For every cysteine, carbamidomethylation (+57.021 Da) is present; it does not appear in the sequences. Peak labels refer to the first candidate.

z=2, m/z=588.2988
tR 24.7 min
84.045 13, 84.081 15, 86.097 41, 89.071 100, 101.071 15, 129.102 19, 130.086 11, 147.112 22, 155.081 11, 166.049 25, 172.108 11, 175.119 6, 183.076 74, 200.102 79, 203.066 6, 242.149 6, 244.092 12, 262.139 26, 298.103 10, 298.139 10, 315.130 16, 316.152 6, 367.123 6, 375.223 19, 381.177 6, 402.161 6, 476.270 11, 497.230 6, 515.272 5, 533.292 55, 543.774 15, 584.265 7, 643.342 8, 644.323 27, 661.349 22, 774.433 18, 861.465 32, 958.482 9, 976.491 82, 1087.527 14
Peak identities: 84.045 Imm-Q-17 | 84.081 Imm-K-17 | 86.097 Imm-L/I | 101.071 Imm-Q | 129.102 y1-18 | 130.086 y1-17 | 147.112 y1 | 172.108 a2 | 183.076 b2-17 | 200.102 b2 | 203.066 internal DS | 242.149 internal LQ | 244.092 internal QD | 262.139 y2 | 298.103 b3-17 | 315.130 b3 | 375.223 y3 | 402.161 b4 | 476.270 y4 | 497.230 b5-18 | 533.292 y5 | 543.774 y10-18^2+ | 643.342 y6-18 | 644.323 y6-17 | 661.349 y6 | 774.433 y7 | 861.465 y8 | 958.482 y9-18 | 976.491 y9 | 1087.527 y10-17
First choice: AQDSLQGTLDK [near certain, 99%]
Modifications: none
Molecular formula: C48H82N14O20
Precursor mass error: +0.1 ppm
Bonds covered: 9 of 10
Protein: Uncharacterized protein (PTTT1_LOCUS1265, A0A8J9X013)
Location: 143-153
Observed mass: 1174.583 Da
Residues the ladder does not order: A1-Q2

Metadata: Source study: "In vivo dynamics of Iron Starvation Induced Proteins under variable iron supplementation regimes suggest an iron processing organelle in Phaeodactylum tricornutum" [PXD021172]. Sampled organism(s): Phaeodactylum tricornutum. Peptides were generated by digestion with trypsin. Acquisition was done on Q Exactive Plus.